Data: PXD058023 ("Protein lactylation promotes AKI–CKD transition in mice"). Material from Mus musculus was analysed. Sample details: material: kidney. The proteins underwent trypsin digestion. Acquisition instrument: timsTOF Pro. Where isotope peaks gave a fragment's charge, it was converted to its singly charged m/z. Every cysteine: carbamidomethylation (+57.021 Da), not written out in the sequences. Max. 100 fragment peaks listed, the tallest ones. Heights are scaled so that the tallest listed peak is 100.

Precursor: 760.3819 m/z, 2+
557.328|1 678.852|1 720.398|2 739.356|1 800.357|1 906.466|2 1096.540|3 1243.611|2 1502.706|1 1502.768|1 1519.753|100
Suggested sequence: YLFW(kyn)ADYGQKPK
Est. probability: 40%
Alternatives: something else [60%]
Observed mass: 1518.749 Da
Ions assigned: 720.398 = y6, 906.466 = y8, 1096.540 = y9, 1243.611 = y10, 678.852 = y11^2, 800.357 = b6, 1519.753 = p